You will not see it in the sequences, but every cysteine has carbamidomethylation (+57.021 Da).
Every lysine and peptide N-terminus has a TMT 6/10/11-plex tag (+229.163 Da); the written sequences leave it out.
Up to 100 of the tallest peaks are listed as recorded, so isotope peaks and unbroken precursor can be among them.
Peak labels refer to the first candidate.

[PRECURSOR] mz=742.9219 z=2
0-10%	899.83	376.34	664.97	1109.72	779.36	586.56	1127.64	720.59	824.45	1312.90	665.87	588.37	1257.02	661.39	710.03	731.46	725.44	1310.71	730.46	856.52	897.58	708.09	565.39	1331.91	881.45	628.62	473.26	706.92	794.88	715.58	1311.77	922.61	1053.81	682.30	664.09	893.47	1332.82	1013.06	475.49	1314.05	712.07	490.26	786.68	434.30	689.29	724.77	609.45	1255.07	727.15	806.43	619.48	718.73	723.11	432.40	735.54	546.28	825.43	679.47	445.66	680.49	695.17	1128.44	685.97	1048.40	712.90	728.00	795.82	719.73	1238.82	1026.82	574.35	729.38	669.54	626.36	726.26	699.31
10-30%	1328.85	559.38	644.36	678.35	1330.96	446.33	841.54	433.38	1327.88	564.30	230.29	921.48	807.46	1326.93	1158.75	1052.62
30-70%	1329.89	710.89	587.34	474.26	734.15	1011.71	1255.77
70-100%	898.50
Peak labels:
  376.34 y1
  433.38 y2
  434.30 y2 iso1
  446.33 a2
  474.26 b2
  559.38 a3
  564.30 y3
  565.39 y3 iso1
  587.34 b3
  588.37 b3 iso1
  644.36 b4
  661.39 y4-NH3
  678.35 y4
  679.47 y4 iso1
  734.15 precursor-H2O 2+
  807.46 b5
  824.45 y5-NH3
  825.43 y5-NH3 iso1
  841.54 y5
  881.45 y6-NH3
  898.50 y6
  921.48 b6
  922.61 b6 iso1
  1011.71 y7
  1052.62 b7
  1053.81 b7 iso1
  1158.75 y8
Candidate: PFIGYNMGK
Est. probability: 0.99
Alternatives: none
PTMs: only the fixed ones | Precursor mass error: +2.0 ppm | Explained intensity: 55% | Bond coverage: 8 of 8 | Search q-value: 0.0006 | From protein: phosphoenolpyruvate carboxykinase (GTP) (PAPYR_1883, A0ABQ8UUK3) | Organism: Paratrimastix pyriformis | Observed mass: 1483.829 Da | Residues the ladder does not order: none

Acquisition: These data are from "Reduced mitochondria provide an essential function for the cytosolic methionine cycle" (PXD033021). Sample: Paratrimastix pyriformis. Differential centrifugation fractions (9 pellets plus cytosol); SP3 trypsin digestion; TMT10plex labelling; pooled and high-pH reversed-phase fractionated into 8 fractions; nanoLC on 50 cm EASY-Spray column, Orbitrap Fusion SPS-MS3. Recorded for this sample: material: cells; tmt channels: differential centrifugation subcellular fractions (LOPIT). The proteins had been digested by trypsin. Fragmentation by CID; spectra measured on Orbitrap Fusion. Fragment masses are of low resolution, good to about 0.5 m/z.